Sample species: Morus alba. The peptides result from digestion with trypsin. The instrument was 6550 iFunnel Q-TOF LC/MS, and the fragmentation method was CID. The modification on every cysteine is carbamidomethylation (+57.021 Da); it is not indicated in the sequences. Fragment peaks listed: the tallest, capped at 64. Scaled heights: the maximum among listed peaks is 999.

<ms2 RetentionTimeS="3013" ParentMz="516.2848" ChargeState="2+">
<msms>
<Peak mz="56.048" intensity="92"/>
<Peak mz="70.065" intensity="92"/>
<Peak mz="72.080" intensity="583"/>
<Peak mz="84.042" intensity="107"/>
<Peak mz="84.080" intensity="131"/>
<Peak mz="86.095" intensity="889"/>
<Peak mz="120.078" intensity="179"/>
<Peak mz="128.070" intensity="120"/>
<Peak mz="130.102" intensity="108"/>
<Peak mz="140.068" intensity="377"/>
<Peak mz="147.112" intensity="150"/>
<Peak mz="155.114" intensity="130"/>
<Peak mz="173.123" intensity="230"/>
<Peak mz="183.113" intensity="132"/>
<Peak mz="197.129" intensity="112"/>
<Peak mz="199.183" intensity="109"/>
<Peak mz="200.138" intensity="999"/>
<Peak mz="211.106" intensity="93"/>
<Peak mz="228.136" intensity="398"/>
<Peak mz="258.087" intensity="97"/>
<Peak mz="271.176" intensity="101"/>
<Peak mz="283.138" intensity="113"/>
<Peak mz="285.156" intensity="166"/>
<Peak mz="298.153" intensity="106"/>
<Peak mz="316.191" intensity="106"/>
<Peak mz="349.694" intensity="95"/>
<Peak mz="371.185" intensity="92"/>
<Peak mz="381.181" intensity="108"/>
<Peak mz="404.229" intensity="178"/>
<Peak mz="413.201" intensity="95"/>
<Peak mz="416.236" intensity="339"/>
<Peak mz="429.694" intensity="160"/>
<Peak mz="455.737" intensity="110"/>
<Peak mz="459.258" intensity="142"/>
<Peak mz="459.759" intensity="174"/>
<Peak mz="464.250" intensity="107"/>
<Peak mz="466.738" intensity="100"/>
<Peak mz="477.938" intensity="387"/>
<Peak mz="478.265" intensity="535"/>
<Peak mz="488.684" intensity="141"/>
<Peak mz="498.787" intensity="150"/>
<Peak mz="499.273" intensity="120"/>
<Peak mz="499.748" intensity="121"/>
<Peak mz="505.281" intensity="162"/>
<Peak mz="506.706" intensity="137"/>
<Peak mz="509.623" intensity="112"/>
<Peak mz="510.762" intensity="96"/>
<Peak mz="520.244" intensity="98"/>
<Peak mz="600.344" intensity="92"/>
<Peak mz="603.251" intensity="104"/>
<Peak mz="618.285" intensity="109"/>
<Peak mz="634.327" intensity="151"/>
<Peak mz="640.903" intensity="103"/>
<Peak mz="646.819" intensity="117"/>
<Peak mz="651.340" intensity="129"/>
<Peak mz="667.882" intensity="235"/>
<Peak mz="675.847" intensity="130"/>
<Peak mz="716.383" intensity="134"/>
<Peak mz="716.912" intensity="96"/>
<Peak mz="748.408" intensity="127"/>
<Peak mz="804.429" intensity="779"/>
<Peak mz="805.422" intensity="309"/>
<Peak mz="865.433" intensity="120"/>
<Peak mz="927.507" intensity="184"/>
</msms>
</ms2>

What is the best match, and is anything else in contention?
NLGLEAMGVK
Conf.: confident, 99%

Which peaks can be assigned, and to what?
147.112 (y(1)), 505.281 (y(5)), 634.327 (y(6)), 804.429 (y(8)), 459.258 (y(9)++), 228.136 (b(2)), 285.156 (b(3)), 416.236 (y(4)-H2O), 211.106 (b(2)-NH3), 200.138 (a(2)), 72.080 (immonium V), 84.080 (immonium K-NH3), 86.095 (immonium L/I)

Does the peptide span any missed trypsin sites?
None were missed.

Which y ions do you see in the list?
y1, y5, y6, y8 and y9.

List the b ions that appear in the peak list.
b2 and b3.